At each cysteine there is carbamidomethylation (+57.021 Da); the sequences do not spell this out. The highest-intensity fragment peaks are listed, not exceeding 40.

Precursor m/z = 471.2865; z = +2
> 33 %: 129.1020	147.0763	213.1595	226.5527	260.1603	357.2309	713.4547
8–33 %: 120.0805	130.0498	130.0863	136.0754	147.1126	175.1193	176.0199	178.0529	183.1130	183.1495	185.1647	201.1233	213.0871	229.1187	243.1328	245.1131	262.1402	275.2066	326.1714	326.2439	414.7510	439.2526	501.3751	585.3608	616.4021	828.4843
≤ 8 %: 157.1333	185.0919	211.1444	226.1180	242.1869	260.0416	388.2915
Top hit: LDPDILKK, tentative, 50% / LDPDIIKK, tentative, 50%
The sequence fits with Ile and with Leu.
Observed mass: 940.558 Da
Fragment matches under the best match: 129.1020 (y1-H2O) | 130.0863 (y1-NH3) | 147.1126 (y1) | 201.1233 (a2) | 229.1187 (b2) | 275.2066 (y2) | 326.1714 (b3) | 357.2309 (y6²⁺) | 388.2915 (y3) | 439.2526 (int. PDIL) | 501.3751 (y4) | 616.4021 (y5) | 713.4547 (y6) | 828.4843 (y7)

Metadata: The analysed material came from Fervidobacterium pennivorans DSM 9078. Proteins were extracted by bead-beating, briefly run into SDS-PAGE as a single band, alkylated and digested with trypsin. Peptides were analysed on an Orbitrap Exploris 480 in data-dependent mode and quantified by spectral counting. The sample: strain: DSM 9078; genome: CP003260. Proteins were cut into peptides with trypsin. The mass spectrometer used for acquisition was Orbitrap Exploris 480.